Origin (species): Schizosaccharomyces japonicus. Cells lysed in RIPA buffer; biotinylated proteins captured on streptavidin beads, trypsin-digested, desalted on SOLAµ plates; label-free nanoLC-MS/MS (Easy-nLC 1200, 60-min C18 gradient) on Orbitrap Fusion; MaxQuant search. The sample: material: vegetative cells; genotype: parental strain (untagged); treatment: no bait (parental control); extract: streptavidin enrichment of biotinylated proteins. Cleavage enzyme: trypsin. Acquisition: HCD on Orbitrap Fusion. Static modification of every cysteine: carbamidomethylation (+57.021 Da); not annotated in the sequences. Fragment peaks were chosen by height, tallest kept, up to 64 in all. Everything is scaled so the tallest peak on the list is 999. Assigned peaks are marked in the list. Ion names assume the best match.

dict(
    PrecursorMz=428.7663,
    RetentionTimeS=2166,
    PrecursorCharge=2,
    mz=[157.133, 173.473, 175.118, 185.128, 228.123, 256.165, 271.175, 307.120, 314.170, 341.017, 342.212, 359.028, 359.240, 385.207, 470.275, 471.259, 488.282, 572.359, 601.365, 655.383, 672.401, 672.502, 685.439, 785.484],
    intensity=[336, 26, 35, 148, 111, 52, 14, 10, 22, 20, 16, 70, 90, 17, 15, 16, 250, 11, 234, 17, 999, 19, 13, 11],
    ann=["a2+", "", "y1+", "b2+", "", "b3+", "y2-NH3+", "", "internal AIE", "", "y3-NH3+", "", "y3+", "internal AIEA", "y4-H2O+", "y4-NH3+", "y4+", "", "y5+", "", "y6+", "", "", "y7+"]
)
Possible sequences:
* AIAIEALR 99%
PTMs: none
Chemical formula: C38H69N11O11
Calculated mass: 855.5178 Da
Matched intensity: 88%
Backbone bonds with an ion: 6 of 7
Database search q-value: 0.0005
Source protein: 60S ribosomal protein L10 (rpl10, B6K648)
Taxon: Schizosaccharomyces japonicus
Neutral mass: 855.518 Da
Residues whose order the peaks leave open: A6-L7